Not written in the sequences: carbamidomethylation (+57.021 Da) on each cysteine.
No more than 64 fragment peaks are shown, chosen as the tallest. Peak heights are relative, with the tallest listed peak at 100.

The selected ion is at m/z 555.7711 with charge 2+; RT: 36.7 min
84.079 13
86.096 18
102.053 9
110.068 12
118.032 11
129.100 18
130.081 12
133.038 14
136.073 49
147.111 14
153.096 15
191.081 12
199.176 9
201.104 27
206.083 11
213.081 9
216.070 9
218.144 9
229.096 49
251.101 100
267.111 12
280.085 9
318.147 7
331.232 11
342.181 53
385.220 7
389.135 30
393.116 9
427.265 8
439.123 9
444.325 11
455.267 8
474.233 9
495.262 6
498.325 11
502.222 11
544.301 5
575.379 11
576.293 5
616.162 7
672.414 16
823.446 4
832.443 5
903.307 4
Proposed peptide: DYCPMLIAK 99%
Molecular formula: C49H79N11O14S2; Mass error: +2.4 ppm; Matched intensity: 37%; Cleavages seen: 5 of 8; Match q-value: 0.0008
Identified fragments: y1 (147.11) | y3 (331.23) | y4 (444.33) | y6 (672.41) | y7 (832.44) | b3 (439.12) | a2 (251.10) | int PMLI (455.27) | K-NH3 immonium (84.08) | L/I immonium (86.10) | Y immonium (136.07)

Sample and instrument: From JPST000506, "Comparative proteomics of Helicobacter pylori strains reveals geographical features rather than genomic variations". Recorded for this sample: organism: Helicobacter pylori. Proteins were proteolysed with trypsin.